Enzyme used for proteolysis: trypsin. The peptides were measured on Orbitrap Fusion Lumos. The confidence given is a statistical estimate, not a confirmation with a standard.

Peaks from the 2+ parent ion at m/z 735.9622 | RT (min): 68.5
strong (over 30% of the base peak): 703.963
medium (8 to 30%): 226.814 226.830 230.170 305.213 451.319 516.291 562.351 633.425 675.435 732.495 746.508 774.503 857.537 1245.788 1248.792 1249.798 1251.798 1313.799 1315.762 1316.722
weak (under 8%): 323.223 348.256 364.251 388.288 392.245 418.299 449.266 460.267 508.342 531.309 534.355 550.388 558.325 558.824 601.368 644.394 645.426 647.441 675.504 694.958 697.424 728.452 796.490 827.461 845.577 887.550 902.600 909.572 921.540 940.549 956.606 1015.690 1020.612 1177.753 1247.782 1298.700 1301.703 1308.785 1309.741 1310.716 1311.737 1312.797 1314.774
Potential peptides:
  (tmtpro)-SGLLVM(ox)VK(tmtpro), 99%
Modifications: a TMTpro tag on the N-terminus, oxidation on M6 and a TMTpro tag on K8
Calculated monoisotopic mass: 1469.9137 Da
Cleavages seen: 7 of 7
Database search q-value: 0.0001
Measured neutral mass: 1469.910 Da
Residues whose order the peaks leave open: none
Explained peaks:
y1	451.32
y2	550.39
y3	697.42
y4	796.49
y5	909.57
b1	392.25
b2	449.27
b3	562.35
b4	675.44
b5	774.50
b6	921.54
b7	1020.61
y3-CH4SO	633.43
y4-CH4SO	732.50
y5-CH4SO	845.58
b6-CH4SO	857.54
b7-CH4SO	956.61
a1	364.25
a3	534.36
a4	647.44
a5	746.51
parent-CH4SO^2	703.96
tag ion	305.21